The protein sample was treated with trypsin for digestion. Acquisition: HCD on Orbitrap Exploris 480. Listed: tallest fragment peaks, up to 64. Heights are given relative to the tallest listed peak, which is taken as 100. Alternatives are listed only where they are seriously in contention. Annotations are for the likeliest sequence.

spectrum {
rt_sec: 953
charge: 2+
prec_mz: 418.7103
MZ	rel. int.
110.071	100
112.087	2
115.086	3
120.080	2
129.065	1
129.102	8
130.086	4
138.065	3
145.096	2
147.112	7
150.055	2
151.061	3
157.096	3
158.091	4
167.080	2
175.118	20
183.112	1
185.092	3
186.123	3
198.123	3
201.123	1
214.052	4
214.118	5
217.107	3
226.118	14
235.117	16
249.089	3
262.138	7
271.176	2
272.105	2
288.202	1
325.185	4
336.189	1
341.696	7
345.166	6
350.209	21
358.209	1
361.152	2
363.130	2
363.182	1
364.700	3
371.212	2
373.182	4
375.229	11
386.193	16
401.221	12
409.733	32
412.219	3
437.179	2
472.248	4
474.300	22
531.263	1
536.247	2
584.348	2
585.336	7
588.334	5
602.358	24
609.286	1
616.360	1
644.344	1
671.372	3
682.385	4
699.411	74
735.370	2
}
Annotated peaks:
* 147.112 = y1+
* 262.138 = y2+
* 375.229 = y3+
* 474.300 = y4+
* 588.334 = y5+
* 735.370 = y6+
* 249.089 = b2+
* 363.130 = b3+
* 129.102 = y1-H2O+
* 130.086 = y1-NH3+
* 671.372 = y6-CH4SO+
* 185.092 = b2-CH4SO+
Match: TM[Oxidation]NVLDK [90%]
PTMs: oxidation on M2
Calculated mass: 835.4110 Da
Precursor error: -5.9 ppm
Explained intensity: 15%
Bond coverage: 6 of 6
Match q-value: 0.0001
Measured neutral mass: 835.406 Da